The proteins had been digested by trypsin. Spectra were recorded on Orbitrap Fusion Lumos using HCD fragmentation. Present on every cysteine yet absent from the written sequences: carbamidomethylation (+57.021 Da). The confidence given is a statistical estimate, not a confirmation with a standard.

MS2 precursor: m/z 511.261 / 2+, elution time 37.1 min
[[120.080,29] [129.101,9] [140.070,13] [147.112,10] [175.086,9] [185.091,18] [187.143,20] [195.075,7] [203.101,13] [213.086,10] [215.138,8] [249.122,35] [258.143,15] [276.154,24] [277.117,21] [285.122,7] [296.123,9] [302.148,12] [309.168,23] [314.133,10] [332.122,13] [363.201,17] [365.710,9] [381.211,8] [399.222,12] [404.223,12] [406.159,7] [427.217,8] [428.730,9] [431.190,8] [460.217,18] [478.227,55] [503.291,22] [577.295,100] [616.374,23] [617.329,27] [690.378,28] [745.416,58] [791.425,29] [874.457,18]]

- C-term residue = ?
  K (lysine).

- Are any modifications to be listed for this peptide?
  Yes, the peptide has oxidation on W6.

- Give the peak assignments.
  147.11 -> y1, 276.15 -> y2, 478.23 -> y3, 577.30 -> y4, 690.38 -> y5, 791.43 -> y6, 129.10 -> y1-H2O, 258.14 -> y2-H2O, 460.22 -> y3-H2O, 874.46 -> y7-H2O, 213.09 -> b2-H2O, 314.13 -> b3-H2O, 427.22 -> b4-H2O, 203.10 -> a2, 187.14 -> internal-TI-CO, 215.14 -> internal-TI, 302.15 -> internal-VW(ox), 332.12 -> internal-W(ox)E, 431.19 -> internal-VW(ox)E

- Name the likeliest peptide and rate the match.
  {"ETTIVW(ox)EK": 0.90}

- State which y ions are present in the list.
  y1, y2, y3, y4, y5 and y6.

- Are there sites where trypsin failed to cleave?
  The peptide contains none.